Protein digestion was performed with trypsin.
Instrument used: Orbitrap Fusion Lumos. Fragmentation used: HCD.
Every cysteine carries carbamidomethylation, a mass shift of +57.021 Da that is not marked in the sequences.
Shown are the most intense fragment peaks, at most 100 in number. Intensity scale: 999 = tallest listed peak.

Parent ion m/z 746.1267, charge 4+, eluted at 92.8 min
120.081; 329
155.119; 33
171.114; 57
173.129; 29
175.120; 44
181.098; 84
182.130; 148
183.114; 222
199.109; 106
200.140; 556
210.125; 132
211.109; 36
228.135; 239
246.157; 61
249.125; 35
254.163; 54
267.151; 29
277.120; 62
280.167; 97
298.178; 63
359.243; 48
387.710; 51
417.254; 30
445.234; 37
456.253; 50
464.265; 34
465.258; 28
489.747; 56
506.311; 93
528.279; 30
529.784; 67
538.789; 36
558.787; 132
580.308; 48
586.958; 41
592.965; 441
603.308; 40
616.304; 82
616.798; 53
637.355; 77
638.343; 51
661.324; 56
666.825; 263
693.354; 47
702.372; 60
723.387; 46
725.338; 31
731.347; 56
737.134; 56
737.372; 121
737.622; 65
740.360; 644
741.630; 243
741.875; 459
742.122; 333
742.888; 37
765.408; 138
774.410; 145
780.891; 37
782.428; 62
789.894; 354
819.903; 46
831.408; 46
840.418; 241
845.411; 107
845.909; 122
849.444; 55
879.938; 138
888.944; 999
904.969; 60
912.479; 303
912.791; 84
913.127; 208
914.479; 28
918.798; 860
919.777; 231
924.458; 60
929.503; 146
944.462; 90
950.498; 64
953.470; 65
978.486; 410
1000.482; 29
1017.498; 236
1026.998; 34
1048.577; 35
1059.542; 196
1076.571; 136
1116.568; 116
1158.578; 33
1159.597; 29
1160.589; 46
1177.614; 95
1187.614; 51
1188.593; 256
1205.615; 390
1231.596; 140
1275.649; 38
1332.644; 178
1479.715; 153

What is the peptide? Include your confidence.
{"QVPRPGFFFEPTVFTDVQDHMFIAR": "99%"}

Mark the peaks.
888.944 y15(2+) | 918.798 y23(3+) | 740.360 y12(2+) | 200.140 a2 | 741.875 prec-NH3(4+) | 592.965 y15(3+) | 1205.615 b10 | 789.894 y13(2+) | 742.122 prec-NH3(4+) isotope | 120.081 immonium F | 912.479 b8-NH3 | 666.825 y11(2+) | 1188.593 b10-NH3 | 741.630 prec-H2O(4+) | 840.418 y14(2+) | 228.135 b2 | 1017.498 y8 | 913.127 b23(3+) isotope | 1059.542 b9-NH3 | 1332.644 y11 | 1479.715 y12 | 929.503 b8 | 774.410 y6 | 1231.596 y10 | 765.408 b7-NH3 | 879.938 y15-H2O(2+) | 1076.571 b9 | 210.125 b2-H2O | 558.787 y9(2+) | 1116.568 y9 | 199.109 int PT | 280.167 int PTV-H2O | 1177.614 a10 | 506.311 y4 | 944.462 y16-H2O(2+) | 912.791 b23(3+) | 181.098 int PT-H2O | 616.304 y10(2+) | 637.355 y5 | 529.784 b9-H2O(2+) | 953.470 y16(2+) | 298.178 int PTV | 782.428 b7 | 277.120 int FE | 246.157 y2 | 702.372 int PRPGFF | 924.458 b16-H2O(2+) | 171.114 int PT-CO | 731.347 y12-H2O(2+) | 661.324 int PTVFTD | 254.163 int PR | 387.710 y6(2+) | 1187.614 b10-H2O | 456.253 b8-H2O(2+) | 359.243 y3 | 693.354 b12-H2O(2+) | 831.408 y14-H2O(2+) | 175.120 y1 | 603.308 b10(2+) | 780.891 y13-H2O(2+) | 742.888 b13-H2O(2+) | 538.789 b9(2+) | 211.109 b2-NH3 | 249.125 int FT | 1048.577 a9 | 464.265 b4-NH3 | 1026.998 y17(2+) | 725.338 int PGFFFE | 1000.482 y8-NH3 | 465.258 b8(2+)